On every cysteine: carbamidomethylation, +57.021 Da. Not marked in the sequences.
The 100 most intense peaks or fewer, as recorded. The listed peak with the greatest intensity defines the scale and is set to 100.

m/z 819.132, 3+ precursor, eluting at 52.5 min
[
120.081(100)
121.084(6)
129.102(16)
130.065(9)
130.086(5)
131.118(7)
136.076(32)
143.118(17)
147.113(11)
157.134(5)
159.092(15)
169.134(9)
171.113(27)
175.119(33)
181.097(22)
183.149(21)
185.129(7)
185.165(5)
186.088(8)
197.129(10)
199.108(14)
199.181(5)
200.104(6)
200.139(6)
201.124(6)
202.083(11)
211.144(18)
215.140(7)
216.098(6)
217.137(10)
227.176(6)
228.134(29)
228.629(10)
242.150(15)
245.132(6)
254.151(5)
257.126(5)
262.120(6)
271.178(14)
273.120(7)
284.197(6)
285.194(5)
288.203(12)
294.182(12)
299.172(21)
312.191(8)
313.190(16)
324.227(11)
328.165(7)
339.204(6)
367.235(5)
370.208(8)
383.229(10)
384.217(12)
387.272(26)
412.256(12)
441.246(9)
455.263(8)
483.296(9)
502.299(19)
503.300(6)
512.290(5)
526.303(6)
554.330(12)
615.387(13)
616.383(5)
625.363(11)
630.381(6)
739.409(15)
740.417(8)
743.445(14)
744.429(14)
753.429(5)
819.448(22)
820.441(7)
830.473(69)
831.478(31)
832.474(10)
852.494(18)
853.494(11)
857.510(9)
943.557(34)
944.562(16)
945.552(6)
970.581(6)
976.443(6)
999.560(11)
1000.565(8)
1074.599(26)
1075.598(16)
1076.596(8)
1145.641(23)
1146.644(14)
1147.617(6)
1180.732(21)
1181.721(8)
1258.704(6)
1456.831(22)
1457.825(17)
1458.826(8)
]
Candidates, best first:
1. VAGALAAANIFPTLAMISQLDVIR (prob. 99%)
Modified residues: none
Elemental formula: C111H187N29O31S
Calculated mass: 2454.3669 Da
Cleavages seen: 20 of 23
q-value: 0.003
Measured neutral mass: 2454.374 Da
Assignments:
mz,ion
175.119,y1
288.203,y2
387.272,y3
502.299,y4
615.387,y5
743.445,y6
830.473,y7
943.557,y8
1074.599,y9
1145.641,y10
1456.831,y13
171.113,b2
228.134,b3
299.172,b4
412.256,b5
483.296,b6
554.330,b7
625.363,b8
739.409,b9
852.494,b10
999.560,b11
271.178,y2-NH3
143.118,a2
200.139,a3
157.134,AL-CO internal
181.097,PT-H2O internal
185.129,AL internal
186.088,AN internal
197.129,TL-H2O internal
199.108,PT internal
200.104,AGA internal
201.124,IS internal
215.140,TL internal
216.098,SQ internal
217.137,MI-CO internal
242.150,QL internal
245.132,MI internal
257.126,AAN internal
294.182,PTL-H2O internal
312.191,PTL internal
313.190,AGAL internal
328.165,AAAN internal
370.208,AANI internal
383.229,PTLA internal
120.081,F immonium
121.084,F immonium 13C
503.300,y4 13C
740.417,b9 13C
831.478,y7 13C
853.494,b10 13C
944.562,y8 13C
1000.565,b11 13C
1075.598,y9 13C
1076.596,y9 13C2
1146.644,y10 13C
1457.825,y13 13C
1458.826,y13 13C2

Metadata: enzyme=trypsin. Note that the data were acquired on Q Exactive HF with HCD fragmentation.